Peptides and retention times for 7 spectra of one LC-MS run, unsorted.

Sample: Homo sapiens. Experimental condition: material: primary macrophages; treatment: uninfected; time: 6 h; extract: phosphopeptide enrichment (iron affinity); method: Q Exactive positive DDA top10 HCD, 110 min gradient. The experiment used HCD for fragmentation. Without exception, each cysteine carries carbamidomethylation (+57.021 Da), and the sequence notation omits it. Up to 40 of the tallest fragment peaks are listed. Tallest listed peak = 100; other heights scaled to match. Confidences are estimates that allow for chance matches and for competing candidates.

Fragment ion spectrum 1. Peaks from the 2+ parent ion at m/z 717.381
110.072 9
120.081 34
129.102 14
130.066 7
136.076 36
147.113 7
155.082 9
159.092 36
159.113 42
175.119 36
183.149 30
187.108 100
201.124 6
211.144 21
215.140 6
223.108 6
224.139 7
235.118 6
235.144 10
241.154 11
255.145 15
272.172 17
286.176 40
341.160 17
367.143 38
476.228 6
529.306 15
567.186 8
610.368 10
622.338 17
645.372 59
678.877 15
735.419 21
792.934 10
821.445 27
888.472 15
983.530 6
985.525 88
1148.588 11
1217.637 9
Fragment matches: 136.076 Imm-Y | 155.082 PG internal | 159.092 Imm-W | 159.113 a2 | 175.119 y1 | 183.149 PI-CO internal | 187.108 b2 | 211.144 PI internal | 255.145 y2-NH3 | 272.172 y2 | 286.176 b3 | 341.160 PGW internal | 645.372 y5 | 888.472 y7 | 985.525 y8 | 1148.588 y9
Peptide matches:
1. SVVYPGWPIYPR - 0.99
Elution time: 82.2 minutes

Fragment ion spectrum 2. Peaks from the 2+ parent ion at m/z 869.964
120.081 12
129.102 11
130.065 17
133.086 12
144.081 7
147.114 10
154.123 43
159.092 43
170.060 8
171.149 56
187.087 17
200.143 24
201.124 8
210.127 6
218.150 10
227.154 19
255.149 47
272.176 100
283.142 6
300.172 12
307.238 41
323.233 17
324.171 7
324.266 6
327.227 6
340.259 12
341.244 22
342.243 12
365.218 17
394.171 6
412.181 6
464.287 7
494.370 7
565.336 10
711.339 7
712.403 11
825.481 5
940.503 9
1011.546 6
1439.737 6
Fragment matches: 120.081 Imm-F | 129.102 y1-H2O | 147.114 y1 | 159.092 Imm-W | 201.124 y2-NH3 | 218.150 y2 | 272.176 a2 | 300.172 b2 | 365.218 y3 | 464.287 y4 | 565.336 y5 | 711.339 b7-NH3 | 712.403 y6 | 825.481 y7 | 940.503 y8 | 1011.546 y9 | 1439.737 y14
Peptide matches:
1. WISNGGLADIFTVFAK - 0.99
Elution time: 97.1 minutes

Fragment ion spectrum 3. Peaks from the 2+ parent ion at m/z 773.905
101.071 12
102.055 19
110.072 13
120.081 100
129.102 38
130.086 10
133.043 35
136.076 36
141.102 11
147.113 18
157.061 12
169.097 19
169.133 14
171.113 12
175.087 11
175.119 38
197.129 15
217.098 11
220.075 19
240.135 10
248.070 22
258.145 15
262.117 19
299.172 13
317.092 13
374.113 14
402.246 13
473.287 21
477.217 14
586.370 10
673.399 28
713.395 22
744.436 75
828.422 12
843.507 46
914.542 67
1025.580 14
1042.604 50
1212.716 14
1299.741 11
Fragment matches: 101.071 Imm-Q | 133.043 a1 | 171.113 GL internal | 175.119 y1 | 220.075 a2 | 240.135 SGL-H2O internal | 248.070 b2 | 258.145 SGL internal | 299.172 GLQ internal | 317.092 b3-H2O | 374.113 b4-H2O | 402.246 y4 | 473.287 y5 | 586.370 y6 | 673.399 y7 | 744.436 y8 | 843.507 y9 | 914.542 y10 | 1025.580 y11-NH3 | 1042.604 y11 | 1212.716 y13 | 1299.741 y14
Peptide matches:
1. CSSGLQAVASIAGGIR - 0.99
Elution time: 79.7 minutes

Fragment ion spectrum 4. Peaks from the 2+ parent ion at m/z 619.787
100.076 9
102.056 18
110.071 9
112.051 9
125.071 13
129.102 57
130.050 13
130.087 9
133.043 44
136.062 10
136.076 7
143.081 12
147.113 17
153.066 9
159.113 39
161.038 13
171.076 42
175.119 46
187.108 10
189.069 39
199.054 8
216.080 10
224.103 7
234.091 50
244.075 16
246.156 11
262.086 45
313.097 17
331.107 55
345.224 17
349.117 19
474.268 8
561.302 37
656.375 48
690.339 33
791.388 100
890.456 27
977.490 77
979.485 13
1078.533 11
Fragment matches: 102.056 Imm-E | 133.043 a1 | 159.113 SV-CO internal | 175.119 y1 | 187.108 SV internal | 234.091 a2 | 244.075 b2-H2O | 246.156 y2 | 262.086 b2 | 331.107 b3-H2O | 345.224 y3 | 349.117 b3 | 474.268 y4 | 561.302 y5 | 690.339 y6 | 791.388 y7 | 890.456 y8 | 977.490 y9 | 1078.533 y10
Peptide matches:
1. CTSVTESEVAR - 0.99
Elution time: 26.3 minutes

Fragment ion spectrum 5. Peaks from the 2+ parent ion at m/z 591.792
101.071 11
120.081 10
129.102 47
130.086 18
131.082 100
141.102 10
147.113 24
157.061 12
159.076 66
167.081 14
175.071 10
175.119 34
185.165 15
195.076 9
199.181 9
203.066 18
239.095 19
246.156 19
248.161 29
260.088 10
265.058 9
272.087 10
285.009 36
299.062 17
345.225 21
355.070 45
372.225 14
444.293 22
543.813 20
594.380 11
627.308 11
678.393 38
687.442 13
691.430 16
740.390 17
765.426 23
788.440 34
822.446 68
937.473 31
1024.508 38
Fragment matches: 120.081 Imm-F | 131.082 a2 | 157.061 SS-H2O internal | 159.076 b2 | 175.071 SS internal | 175.119 y1 | 203.066 SD internal | 246.156 y2 | 260.088 SDG internal | 345.225 y3 | 444.293 y4 | 678.393 y6 | 765.426 y7 | 822.446 y8 | 937.473 y9 | 1024.508 y10
Peptide matches:
1. SASDGSSFVVAR - 0.99
Elution time: 38.3 minutes

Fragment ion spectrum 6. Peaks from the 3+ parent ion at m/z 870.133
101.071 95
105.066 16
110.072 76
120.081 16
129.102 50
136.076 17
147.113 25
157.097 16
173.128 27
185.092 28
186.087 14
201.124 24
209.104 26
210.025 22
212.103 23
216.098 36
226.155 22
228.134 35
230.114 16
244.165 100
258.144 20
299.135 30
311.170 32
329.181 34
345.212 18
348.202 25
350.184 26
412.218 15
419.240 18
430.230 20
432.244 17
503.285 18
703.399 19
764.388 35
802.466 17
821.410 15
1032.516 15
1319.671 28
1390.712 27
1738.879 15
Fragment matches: 101.071 Imm-Q | 110.072 Imm-H | 129.102 y1-H2O | 147.113 y1 | 157.097 GV internal | 173.128 a2 | 201.124 b2 | 209.104 HA internal | 212.103 QT-H2O internal | 216.098 SQ internal | 226.155 y2-H2O | 228.134 GVA internal | 230.114 QT internal | 244.165 y2 | 258.144 TGV internal | 311.170 b3-H2O | 329.181 b3 | 345.212 y3 | 348.202 PLH internal | 412.218 b4-H2O | 419.240 PLHA internal | 430.230 b4 | 432.244 y4 | 503.285 y5 | 703.399 y7 | 764.388 y15++ | 802.466 y8 | 1032.516 y10 | 1319.671 y13 | 1390.712 y14
Peptide matches:
1. LSQTTGVAIPLHASSLDDVSLASTPK - 0.99
Elution time: 77.6 minutes

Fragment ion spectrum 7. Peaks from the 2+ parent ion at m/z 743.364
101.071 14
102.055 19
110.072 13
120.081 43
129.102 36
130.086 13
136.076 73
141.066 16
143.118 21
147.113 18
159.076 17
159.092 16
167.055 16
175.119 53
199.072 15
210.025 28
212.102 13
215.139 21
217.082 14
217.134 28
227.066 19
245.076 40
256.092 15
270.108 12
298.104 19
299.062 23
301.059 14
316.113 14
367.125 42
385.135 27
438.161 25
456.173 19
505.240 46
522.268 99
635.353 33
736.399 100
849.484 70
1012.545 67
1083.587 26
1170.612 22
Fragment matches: 102.055 a1 | 136.076 Imm-Y | 141.066 AS-H2O internal | 159.076 AS internal | 175.119 y1 | 215.139 LT internal | 217.082 a2 | 227.066 b2-H2O | 245.076 b2 | 298.104 b3-H2O | 316.113 b3 | 385.135 b4-H2O | 456.173 b5-H2O | 505.240 y4-NH3 | 522.268 y4 | 635.353 y5 | 736.399 y6 | 849.484 y7 | 1012.545 y8 | 1083.587 y9 | 1170.612 y10
Peptide matches:
1. EDASAYLTLPSYR - 0.99
Elution time: 72.5 minutes